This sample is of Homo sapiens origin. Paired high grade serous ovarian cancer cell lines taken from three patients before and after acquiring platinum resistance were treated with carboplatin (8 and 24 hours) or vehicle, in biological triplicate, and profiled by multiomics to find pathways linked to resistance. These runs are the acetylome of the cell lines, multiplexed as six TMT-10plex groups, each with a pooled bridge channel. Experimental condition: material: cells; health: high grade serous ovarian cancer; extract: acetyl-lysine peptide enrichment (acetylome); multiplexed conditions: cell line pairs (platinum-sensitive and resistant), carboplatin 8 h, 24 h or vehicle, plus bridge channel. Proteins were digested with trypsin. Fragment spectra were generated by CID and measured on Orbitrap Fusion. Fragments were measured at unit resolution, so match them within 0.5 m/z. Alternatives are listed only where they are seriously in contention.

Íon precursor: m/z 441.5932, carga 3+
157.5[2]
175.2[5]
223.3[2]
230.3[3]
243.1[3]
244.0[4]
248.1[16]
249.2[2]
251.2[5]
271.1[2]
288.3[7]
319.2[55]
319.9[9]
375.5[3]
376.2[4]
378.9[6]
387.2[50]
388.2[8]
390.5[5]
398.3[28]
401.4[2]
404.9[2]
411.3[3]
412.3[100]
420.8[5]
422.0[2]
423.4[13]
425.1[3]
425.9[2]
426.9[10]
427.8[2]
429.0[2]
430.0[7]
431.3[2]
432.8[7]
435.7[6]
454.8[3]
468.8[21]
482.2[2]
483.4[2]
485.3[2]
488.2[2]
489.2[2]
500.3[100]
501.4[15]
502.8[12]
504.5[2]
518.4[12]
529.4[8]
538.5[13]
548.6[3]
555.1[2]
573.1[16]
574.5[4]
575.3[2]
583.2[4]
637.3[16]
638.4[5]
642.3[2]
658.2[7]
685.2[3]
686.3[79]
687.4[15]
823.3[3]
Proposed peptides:
#1 (+229.16)-GTALNYVSLR (0.80)
Precursor neutral mass: 1321.758 Da
Ions assigned: 175.2 [y1] | 288.3 [y2] | 637.3 [y5] | 319.2 [y5 2+] | 376.2 [y6 2+] | 432.8 [y7 2+] | 686.3 [b5] | 518.4 [b8 2+] | 431.3 [a3] | 638.4 [y5 iso1] | 687.4 [b5 iso1]